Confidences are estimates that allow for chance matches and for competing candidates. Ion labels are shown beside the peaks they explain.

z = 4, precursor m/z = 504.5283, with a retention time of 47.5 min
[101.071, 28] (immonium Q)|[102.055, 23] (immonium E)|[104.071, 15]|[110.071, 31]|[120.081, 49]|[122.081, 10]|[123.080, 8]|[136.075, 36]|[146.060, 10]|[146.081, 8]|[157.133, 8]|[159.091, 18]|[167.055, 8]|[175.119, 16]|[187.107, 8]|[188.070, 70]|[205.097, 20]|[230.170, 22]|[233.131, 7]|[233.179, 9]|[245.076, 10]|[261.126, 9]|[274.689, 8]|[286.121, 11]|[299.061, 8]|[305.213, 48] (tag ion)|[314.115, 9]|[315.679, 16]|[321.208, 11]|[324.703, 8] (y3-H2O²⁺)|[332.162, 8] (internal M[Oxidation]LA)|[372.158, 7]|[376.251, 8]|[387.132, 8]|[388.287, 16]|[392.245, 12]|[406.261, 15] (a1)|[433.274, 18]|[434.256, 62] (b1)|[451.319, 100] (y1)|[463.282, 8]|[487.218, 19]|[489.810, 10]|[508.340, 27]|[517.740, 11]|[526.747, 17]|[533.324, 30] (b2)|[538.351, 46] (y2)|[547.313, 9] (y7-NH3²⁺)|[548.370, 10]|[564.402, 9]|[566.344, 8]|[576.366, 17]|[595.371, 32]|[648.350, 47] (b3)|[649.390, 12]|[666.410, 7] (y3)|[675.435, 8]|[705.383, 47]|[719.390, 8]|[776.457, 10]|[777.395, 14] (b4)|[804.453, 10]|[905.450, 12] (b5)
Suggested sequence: [TMTpro]-EVDEQM[Oxidation]LAIQSK[TMTpro] 99%
Molecular formula: C74[13C]14H149N17[15N]4O29S; Calculated mass: 2014.0902 Da; Mass error: -3.0 ppm; Matched intensity: 37%; Cleavages seen: 8 of 11; Observed mass: 2014.084 Da; Residues whose order the peaks leave open: M6-I9

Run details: The sample was obtained from Homo sapiens. Recorded for this sample: strain: PC3; fraction: 7. Protease: trypsin. The peptide ions were fragmented by HCD; the mass spectrometer was Q Exactive.